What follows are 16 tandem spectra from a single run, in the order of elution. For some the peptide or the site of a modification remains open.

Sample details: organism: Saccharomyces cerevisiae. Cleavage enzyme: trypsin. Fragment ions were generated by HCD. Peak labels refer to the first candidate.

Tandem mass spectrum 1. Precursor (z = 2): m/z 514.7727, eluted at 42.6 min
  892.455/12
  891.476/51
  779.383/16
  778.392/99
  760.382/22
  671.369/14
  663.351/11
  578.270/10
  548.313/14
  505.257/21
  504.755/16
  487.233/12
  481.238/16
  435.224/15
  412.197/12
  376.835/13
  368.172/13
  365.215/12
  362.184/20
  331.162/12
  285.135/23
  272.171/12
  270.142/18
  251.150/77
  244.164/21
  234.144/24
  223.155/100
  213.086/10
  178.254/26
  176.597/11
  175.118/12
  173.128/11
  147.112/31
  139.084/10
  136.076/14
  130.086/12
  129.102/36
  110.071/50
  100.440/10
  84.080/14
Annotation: 147.112 is y(1) +K, 234.144 is y(2) +S, 778.392 is y(7), 891.476 is y(8) +I, 251.150 is b(2) +HI, 481.238 is b(4) +ET, 129.102 is y(1)-H2O, 130.086 is y(1)-NH3, 331.162 is y(3)-NH3, 760.382 is y(7)-H2O, 362.184 is b(3)-H2O, 663.351 is b(6)-H2O, 223.155 is a(2), 84.080 is imm(K-NH3), 110.071 is imm(H)
Peptide candidates:
* HIETLSNSK, very high
Modified residues: none | Chemical formula: C43H73N13O16 | Explained intensity: 62%

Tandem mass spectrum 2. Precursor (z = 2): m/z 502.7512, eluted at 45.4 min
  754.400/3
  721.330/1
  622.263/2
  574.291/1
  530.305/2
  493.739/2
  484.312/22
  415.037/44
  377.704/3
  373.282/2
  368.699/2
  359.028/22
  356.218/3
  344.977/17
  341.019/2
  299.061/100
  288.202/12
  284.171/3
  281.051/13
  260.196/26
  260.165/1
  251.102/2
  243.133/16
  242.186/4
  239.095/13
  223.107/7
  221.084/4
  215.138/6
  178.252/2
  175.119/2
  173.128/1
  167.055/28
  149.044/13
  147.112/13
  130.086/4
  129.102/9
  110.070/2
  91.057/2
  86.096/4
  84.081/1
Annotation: 147.112 is y(1) +K, 284.171 is y(2) +H, 530.305 is y(4) +FV, 754.400 is y(6) +SH, 377.704 is y(6)^2, 251.102 is b(2) +SY, 622.263 is b(5) +SHF, 721.330 is b(6) +V, 129.102 is y(1)-H2O, 130.086 is y(1)-NH3, 368.699 is y(6)-H2O^2, 223.107 is a(2), 493.739 is prec-H2O^2, 84.081 is imm(K-NH3), 110.070 is imm(H)
Peptide candidates:
* SYSHFVHK, high
Modified residues: none | Chemical formula: C47H65N13O12 | Explained intensity: 13%

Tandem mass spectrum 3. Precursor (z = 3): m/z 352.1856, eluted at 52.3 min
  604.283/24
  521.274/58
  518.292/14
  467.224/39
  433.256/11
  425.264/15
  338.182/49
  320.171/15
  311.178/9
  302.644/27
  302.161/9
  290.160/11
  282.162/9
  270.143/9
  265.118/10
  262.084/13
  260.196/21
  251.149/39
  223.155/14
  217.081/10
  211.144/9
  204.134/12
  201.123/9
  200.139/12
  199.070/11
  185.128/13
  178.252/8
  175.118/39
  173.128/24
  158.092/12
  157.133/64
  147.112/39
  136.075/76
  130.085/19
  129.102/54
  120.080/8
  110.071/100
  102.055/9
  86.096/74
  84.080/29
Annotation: 175.118 is y(1) +R, 467.224 is y(3) +EY, 604.283 is y(4) +H, 302.644 is y(4)^2, 251.149 is b(2) +HL, 338.182 is b(3) +S, 158.092 is y(1)-NH3, 320.171 is b(3)-H2O, 433.256 is b(4)-H2O, 223.155 is a(2), 173.128 is internal-LS-CO, 201.123 is internal-LS, 86.096 is imm(L/I), 102.055 is imm(E), 110.071 is imm(H), 136.075 is imm(Y)
Peptide candidates:
* HLSIHEYR, very high
Modified residues: none | Chemical formula: C47H71N15O13 | Explained intensity: 55%

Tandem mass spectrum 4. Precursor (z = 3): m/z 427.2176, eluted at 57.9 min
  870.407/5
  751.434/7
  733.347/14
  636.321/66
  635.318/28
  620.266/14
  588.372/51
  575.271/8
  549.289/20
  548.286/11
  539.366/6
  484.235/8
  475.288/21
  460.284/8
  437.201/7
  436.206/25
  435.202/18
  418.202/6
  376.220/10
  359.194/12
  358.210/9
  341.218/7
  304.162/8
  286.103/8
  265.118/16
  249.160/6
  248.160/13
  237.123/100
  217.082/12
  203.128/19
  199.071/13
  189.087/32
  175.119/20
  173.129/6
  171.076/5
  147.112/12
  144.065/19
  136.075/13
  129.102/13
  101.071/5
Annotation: 175.119 is y(1) +R, 304.162 is y(2) +E, 418.202 is y(3) +N, 620.266 is y(5) +SD, 733.347 is y(6) +I, 870.407 is y(7) +H, 484.235 is y(8)^2 +P, 575.271 is y(10)-NH3^2, 101.071 is imm(Q)
Peptide candidates:
* IQAPHISDNER, high
Modified residues: none | Chemical formula: C53H86N18O19 | Explained intensity: 13%

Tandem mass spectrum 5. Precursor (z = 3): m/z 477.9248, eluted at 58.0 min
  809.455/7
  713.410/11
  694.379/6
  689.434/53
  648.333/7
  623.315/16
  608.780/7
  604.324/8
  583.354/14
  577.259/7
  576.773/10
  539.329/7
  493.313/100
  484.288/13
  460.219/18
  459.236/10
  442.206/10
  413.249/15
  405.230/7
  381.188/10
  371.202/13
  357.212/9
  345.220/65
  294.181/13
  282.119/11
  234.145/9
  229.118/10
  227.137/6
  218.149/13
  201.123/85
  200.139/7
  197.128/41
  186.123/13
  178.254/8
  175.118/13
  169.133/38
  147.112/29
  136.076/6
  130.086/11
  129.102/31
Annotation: 147.112 is y(1) +K, 234.145 is y(2) +S, 371.202 is y(3) +H, 484.288 is y(4) +I, 583.354 is y(5) +V, 809.455 is y(7) +PE, 405.230 is y(7)^2, 282.119 is b(3) +GSH, 381.188 is b(4) +V, 623.315 is b(6) +LE, 129.102 is y(1)-H2O, 130.086 is y(1)-NH3
Peptide candidates:
* GSHVLEPEVIHSK, very high
Modified residues: none | Chemical formula: C63H102N18O20 | Explained intensity: 22%

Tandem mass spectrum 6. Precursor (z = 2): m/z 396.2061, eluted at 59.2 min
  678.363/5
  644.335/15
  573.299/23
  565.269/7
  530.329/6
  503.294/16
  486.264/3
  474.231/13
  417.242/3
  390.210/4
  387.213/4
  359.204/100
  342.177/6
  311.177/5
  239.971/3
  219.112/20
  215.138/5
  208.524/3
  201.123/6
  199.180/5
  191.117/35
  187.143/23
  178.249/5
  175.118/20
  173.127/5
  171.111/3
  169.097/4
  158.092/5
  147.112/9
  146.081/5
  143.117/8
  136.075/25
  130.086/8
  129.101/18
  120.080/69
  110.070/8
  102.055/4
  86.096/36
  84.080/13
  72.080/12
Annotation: 175.118 is y(1) +R, 359.204 is y(3) +PS, 474.231 is y(4) +D, 573.299 is y(5) +V, 644.335 is y(6) +A, 219.112 is b(2) +FA, 158.092 is y(1)-NH3, 342.177 is y(3)-NH3, 191.117 is a(2), 143.117 is internal-AV-CO, 171.111 is internal-AV, 72.080 is imm(V), 120.080 is imm(F)
Peptide candidates:
* FAVDPSR, very high
Modified residues: none | Chemical formula: C35H54N10O11 | Explained intensity: 58%

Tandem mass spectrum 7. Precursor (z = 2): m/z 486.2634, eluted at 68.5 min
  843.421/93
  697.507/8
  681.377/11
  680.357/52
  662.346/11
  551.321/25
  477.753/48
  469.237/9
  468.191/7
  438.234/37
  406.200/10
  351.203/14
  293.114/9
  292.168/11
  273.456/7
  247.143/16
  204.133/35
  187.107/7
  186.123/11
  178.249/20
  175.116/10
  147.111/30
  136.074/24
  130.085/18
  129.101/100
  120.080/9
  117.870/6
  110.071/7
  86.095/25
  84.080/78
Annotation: 147.111 is y(1) +K, 204.133 is y(2) +G, 351.203 is y(3) +F, 438.234 is y(4) +S, 551.321 is y(5) +I, 680.357 is y(6) +E, 843.421 is y(7) +Y, 292.168 is b(2) +KY, 129.101 is y(1)-H2O, 130.085 is y(1)-NH3, 186.123 is y(2)-H2O, 187.107 is y(2)-NH3, 662.346 is y(6)-H2O, 477.753 is prec-NH3^2, 293.114 is internal-YE, 406.200 is internal-YEI, 84.080 is imm(K-NH3), 86.095 is imm(L/I), 120.080 is imm(F), 136.074 is imm(Y)
Peptide candidates:
* KYEISFGK, very high
Modified residues: none | Chemical formula: C46H70N10O13 | Explained intensity: 86%

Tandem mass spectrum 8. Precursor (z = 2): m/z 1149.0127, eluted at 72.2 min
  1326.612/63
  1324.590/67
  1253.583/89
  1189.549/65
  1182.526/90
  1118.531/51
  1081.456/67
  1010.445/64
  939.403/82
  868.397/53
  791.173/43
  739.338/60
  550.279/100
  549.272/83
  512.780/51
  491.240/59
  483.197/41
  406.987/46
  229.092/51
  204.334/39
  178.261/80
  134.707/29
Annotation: 491.240 is y(4), 739.338 is y(6) +TM(+15.99), 939.403 is y(8) +AE, 1010.445 is y(9) +A, 1182.526 is y(11) +TA, 1253.583 is y(12) +A, 1324.590 is y(13) +A, 1118.531 is y(11)-CH4SO
Peptide candidates:
* SINNAEADSAAATAAAETM(+15.99)TQDK, high
Modified residues: oxidation on M19 | Chemical formula: C90H149N27O41S | Explained intensity: 41%

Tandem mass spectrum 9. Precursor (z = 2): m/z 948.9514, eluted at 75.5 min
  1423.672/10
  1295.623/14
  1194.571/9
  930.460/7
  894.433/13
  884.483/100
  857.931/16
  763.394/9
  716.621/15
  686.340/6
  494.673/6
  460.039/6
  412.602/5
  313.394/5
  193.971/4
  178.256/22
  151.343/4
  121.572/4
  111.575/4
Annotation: 763.394 is y(7), 894.433 is y(8) +M, 1194.571 is y(11) +SNV, 1295.623 is y(12) +T, 1423.672 is y(13) +Q
Peptide candidates:
* ESSGLQTSNVMTDSTAIR, high
Modified residues: none | Chemical formula: C75H129N23O32S | Explained intensity: 21%

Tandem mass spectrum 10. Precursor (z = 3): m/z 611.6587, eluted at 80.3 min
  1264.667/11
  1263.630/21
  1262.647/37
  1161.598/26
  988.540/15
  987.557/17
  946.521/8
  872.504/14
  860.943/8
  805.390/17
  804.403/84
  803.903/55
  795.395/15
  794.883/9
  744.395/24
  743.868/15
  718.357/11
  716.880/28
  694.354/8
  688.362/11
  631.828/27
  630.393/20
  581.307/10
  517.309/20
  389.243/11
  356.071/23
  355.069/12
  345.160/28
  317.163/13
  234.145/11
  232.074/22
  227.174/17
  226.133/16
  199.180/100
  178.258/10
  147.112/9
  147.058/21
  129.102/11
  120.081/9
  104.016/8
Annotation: 147.112 is y(1) +K, 517.309 is y(4) +QNK, 630.393 is y(5) +L, 872.504 is y(7) +EL, 987.557 is y(8) +D, 1161.598 is y(9) +C[+71.0371], 581.307 is y(9)^2, 1262.647 is y(10) +T, 631.828 is y(10)^2, 688.362 is y(11)^2 +I, 716.880 is y(12)^2 +G, 803.903 is y(13)^2 +C[+71.0371], 227.174 is b(2) +LI, 129.102 is y(1)-H2O, 794.883 is y(13)-H2O^2, 795.395 is y(13)-NH3^2, 199.180 is a(2), 232.074 is internal-C[+71.0371]G, 345.160 is internal-IC[+71.0371]G, 804.403 is y(13)^2+i
Peptide candidates:
* LIC[+71.0371]GITC[+71.0371]DELLQNKK, high

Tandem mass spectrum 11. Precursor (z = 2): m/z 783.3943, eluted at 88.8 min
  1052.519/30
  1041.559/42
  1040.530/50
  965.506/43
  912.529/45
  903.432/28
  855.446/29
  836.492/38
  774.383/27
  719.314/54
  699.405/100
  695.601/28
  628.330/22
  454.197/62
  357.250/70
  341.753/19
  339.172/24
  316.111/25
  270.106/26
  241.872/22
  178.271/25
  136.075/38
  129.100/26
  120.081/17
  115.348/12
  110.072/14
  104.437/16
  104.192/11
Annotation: 357.250 is y(3) +PLK, 912.529 is y(9), 1041.559 is y(10) +E, 339.172 is b(3) +(-17.03)-QLN, 454.197 is b(4) +D, 774.383 is prec-H2O^2
Peptide candidates:
* (-17.03)-QLNDAEGDAALQPLK, high
Modified residues: cyclisation to pyroglutamate on the N-terminus | Chemical formula: C67H108N18O25 | Explained intensity: 29%

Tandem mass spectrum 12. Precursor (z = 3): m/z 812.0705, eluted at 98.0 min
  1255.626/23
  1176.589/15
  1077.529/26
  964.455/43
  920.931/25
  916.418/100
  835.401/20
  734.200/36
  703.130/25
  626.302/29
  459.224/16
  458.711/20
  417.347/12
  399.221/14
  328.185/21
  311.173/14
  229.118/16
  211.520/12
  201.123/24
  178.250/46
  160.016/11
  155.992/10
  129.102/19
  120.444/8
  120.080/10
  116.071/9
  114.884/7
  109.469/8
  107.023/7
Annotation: 916.418 is y(8), 458.711 is y(8)^2, 835.401 is b(7), 1077.529 is b(9) +LE, 1176.589 is b(10) +V, 129.102 is y(1)-H2O, 120.080 is imm(F)
Peptide candidates:
* KDEFPFALEVQTLPQTC[+71.0371]DGPK, low

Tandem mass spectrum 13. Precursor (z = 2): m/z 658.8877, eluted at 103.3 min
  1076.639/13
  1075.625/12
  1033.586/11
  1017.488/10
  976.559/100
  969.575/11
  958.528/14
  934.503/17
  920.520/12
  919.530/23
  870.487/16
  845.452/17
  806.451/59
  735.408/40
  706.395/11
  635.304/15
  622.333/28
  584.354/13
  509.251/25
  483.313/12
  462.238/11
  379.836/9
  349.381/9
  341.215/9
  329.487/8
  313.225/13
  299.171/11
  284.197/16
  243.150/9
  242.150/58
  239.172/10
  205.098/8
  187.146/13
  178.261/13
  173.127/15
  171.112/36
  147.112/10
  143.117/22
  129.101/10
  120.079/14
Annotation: 509.251 is y(4), 622.333 is y(5) +I, 735.408 is y(6) +L, 806.451 is y(7) +A, 919.530 is y(8) +L, 976.559 is y(9) +G, 1075.625 is y(10) +V, 171.112 is b(2) +GL, 242.150 is b(3) +A, 341.215 is b(4) +V, 143.117 is a(2), 313.225 is a(4), 284.197 is internal-LAV
Peptide candidates:
* GLAVGLALINYGR, very high
Modified residues: none | Chemical formula: C60H101N17O16 | Explained intensity: 58%

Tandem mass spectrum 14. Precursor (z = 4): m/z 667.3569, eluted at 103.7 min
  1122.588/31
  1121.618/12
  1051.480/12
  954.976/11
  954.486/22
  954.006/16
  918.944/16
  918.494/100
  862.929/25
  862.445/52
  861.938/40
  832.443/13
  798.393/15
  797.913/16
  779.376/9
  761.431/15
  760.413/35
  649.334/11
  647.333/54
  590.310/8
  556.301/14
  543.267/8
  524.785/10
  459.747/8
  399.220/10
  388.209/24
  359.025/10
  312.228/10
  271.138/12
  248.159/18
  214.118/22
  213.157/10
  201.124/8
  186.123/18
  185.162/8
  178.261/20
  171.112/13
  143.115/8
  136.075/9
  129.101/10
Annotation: 248.159 is y(2) +TK, 590.310 is y(5) +VQD, 647.333 is y(6) +G, 760.413 is y(7) +L, 388.209 is b(3) +IHH, 556.301 is b(5) +PA, 797.913 is b(14)^2, 861.938 is b(15)^2 +Q, 918.494 is b(16)^2 +L, 954.006 is b(17)^2 +A, 129.101 is y(1)-H2O, 171.112 is internal-LG, 201.124 is internal-SI, 862.445 is b(15)^2+i
Peptide candidates:
* IHHPAPTSIFNHLEQLALGVQDTK, high
Modified residues: none | Chemical formula: C120H188N34O35 | Explained intensity: 53%

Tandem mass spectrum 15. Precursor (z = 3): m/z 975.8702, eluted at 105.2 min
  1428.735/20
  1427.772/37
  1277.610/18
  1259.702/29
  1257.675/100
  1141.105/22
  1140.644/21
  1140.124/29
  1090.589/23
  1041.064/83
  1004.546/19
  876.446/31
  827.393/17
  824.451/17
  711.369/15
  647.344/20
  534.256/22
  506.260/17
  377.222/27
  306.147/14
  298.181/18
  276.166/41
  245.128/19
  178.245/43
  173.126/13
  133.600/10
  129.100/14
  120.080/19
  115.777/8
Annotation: 276.166 is y(2) +TR, 876.446 is y(8), 1004.546 is y(9) +K, 1427.772 is y(14), 1041.064 is y(20)^2, 1090.589 is y(21)^2 +V, 1140.124 is y(22)^2 +V, 306.147 is b(3) +FTG, 534.256 is b(5) +VE, 647.344 is b(6) +I, 1257.675 is b(12), 1259.702 is b(25)-NH3^2, 506.260 is a(5), 120.080 is imm(F)
Peptide candidates:
* FTGVEIVVPDVTQLGLPGVKPSSTLDTR, high
Modified residues: none | Chemical formula: C131H217N33O42 | Explained intensity: 63%

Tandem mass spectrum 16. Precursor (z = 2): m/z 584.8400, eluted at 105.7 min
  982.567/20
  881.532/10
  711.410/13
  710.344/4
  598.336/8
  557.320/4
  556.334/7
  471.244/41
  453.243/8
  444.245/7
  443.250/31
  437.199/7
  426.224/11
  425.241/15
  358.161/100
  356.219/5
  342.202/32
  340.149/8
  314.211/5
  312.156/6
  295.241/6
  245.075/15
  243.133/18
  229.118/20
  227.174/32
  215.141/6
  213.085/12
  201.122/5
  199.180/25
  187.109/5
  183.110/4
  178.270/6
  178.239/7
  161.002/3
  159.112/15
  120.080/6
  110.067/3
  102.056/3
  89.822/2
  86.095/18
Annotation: 598.336 is y(4), 711.410 is y(5) +I, 356.219 is y(5)^2, 881.532 is y(7) +GL, 982.567 is y(8) +T, 187.109 is b(2) +SV, 159.112 is a(2), 86.095 is imm(L/I), 120.080 is imm(F)
Peptide candidates:
* SVTGLIFYLR, high
Modified residues: none | Chemical formula: C56H89N13O14 | Explained intensity: 18%